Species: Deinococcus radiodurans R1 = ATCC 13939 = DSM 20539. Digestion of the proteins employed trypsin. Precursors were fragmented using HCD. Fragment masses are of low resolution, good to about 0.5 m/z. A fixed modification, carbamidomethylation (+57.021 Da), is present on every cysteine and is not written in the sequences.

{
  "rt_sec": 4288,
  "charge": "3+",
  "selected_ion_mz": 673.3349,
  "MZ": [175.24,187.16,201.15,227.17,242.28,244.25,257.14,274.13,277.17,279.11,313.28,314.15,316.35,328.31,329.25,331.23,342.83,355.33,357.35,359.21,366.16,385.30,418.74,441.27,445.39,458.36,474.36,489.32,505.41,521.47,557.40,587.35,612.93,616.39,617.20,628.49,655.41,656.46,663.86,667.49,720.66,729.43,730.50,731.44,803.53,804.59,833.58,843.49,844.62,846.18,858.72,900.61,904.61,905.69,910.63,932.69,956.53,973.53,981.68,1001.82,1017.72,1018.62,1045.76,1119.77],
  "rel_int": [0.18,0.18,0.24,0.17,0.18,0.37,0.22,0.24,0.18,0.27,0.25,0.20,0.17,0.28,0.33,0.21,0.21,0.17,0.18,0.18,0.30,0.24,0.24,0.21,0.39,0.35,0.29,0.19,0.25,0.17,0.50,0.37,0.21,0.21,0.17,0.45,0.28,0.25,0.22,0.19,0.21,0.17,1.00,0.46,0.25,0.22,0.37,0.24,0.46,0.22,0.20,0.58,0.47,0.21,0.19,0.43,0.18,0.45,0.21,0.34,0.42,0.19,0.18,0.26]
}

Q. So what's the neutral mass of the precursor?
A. 2016.983 Da, calculated as (m/z − 1.00728) × 3.

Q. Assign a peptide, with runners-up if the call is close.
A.
- KLSEVVM[+15.9949]ELENPQQSDR (confidence 0.99)

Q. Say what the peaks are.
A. y1 (175.24); b2 (242.28); b3 (329.25); y3-H2O (359.21); b4-NH3 (441.27); b4 (458.36); y4 (505.41); b5 (557.40); y5-NH3 (616.39); precursor-H2O(3+) (667.49); y6 (730.50); b7 (803.53); y7 (844.62); b8 (932.69); y8 (973.53); b9 (1045.76)

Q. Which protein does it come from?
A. Uncharacterized protein (DR_A0141, Q9RZ12), residues 5 to 21.

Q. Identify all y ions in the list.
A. y1, y4, y6, y7 and y8.

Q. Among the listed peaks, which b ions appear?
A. b2, b3, b4, b5, b7, b8 and b9.